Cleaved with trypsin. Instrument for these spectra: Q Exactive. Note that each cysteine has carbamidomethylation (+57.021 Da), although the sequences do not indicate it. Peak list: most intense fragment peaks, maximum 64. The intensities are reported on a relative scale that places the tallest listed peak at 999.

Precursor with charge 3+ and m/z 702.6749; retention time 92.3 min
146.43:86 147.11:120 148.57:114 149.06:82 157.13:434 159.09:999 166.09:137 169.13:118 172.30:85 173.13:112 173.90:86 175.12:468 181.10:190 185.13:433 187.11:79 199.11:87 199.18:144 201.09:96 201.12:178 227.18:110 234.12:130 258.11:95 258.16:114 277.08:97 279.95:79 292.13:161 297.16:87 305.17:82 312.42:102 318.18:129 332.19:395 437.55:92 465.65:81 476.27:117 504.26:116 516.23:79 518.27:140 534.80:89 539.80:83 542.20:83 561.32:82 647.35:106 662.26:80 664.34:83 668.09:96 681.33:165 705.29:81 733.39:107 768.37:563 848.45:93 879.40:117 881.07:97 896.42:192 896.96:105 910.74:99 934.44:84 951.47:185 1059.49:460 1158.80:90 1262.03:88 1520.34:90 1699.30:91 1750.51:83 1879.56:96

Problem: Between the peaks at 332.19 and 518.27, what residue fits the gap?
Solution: Difference 186.08, in line with tryptophan (W) (residue mass 186.08).

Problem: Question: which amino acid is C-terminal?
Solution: The residue is lysine (K).

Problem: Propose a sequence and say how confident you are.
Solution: LGFWVSSNGVYQSYWGGAK
Estimated confidence: 99%

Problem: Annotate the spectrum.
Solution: 159.09 Imm-W, 768.37 y7, 1059.49 y9, 332.19 y4, 896.42 y8, 201.12 y2-NH3, 681.33 y6, 518.27 y5, 318.18 b3, 147.11 y1, 879.40 y8-NH3, 476.27 a4, 504.26 b4

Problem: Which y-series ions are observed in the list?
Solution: y1, y4, y5, y6, y7, y8 and y9.

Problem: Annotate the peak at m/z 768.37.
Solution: m/z 768.37 is labelled y7, which refers to the last 7 residues (SYWGGAK), charge 1+.